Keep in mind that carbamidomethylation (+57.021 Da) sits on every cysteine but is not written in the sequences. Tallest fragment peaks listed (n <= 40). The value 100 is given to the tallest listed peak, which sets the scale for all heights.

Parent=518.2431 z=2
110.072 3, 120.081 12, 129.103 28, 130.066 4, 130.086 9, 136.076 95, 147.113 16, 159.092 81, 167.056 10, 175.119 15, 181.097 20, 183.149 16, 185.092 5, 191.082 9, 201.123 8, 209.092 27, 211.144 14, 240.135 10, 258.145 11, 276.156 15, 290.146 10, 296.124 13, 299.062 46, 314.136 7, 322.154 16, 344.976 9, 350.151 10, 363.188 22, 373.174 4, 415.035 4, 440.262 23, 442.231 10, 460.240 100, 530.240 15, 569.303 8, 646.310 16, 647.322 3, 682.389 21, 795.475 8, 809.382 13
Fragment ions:
y1 +K: 147.11
y2 +E: 276.16
y3 +S: 363.19
y4 +P: 460.24
y6 +YW: 809.38
y1-H2O: 129.10
y1-NH3: 130.09
y2-H2O: 258.15
y4-H2O: 442.23
b2-H2O: 209.09
int. PS: 185.09
int. PSE-H2O: 296.12
int. PSE: 314.14
int. YW-CO: 322.15
int. YW: 350.15
immonium Y: 136.08
immonium W: 159.09
Possible identities:
- EPYWPSEK | 0.99
Modified residues: none
Molecular formula: C49H66N10O15
Theoretical neutral mass: 1034.4709 Da
Observed mass: 1034.472 Da
Residues whose order the peaks leave open: E1-P2, Y3-W4

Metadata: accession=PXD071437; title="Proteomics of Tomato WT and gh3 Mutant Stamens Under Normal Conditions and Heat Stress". Derived from Solanum lycopersicum. The digestion used trypsin. Acquisition instrument: Q Exactive.